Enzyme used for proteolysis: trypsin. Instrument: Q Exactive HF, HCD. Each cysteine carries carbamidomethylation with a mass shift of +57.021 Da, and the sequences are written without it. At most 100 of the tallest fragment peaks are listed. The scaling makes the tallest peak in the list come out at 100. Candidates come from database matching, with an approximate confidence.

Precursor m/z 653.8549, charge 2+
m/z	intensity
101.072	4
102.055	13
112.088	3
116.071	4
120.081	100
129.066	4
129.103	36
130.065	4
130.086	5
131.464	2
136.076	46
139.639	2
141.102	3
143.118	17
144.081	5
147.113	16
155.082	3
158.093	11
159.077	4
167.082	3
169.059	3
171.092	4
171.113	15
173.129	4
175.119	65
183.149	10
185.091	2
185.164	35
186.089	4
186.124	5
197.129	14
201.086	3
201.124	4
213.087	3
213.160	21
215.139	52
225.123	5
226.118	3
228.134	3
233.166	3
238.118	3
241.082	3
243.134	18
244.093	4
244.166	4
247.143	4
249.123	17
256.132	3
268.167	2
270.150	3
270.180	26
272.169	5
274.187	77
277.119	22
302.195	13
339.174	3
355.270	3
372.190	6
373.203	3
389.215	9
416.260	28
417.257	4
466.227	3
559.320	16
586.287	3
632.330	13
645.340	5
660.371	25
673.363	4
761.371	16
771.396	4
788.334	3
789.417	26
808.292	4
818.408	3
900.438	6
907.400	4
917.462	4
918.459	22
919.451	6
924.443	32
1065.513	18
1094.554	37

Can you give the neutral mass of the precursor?
Using (m/z − 1.00728) × 2, the mass is 1305.695 Da.

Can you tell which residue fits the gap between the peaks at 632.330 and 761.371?
The separation is 129.041, consistent with glutamate (E) at residue mass 129.043.

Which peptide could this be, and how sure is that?
VLGLYETDAGLR [0.99]

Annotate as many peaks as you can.
* 175.119 = y1
* 136.076 = imm(Y)
* 1094.554 = y10
* 185.164 = a2
* 924.443 = y8
* 416.260 = y4
* 270.180 = b3
* 213.160 = b2
* 761.371 = y7
* 102.055 = imm(E)
* 632.330 = y6
* 158.093 = y1-NH3
* 372.190 = y7-H2O++
* 645.340 = p-NH3++
* 244.093 = internal DAG
* 907.400 = y8-NH3
* 112.088 = imm(R-NH3)

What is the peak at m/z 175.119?
The peak at m/z 175.119 is the ion y1, which here means the last residue (R), charge 1+.

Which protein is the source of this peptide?
Uncharacterized protein (PHATRDRAFT_44369, B7FTV9), residues 431 to 442.

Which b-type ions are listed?
b2 and b3.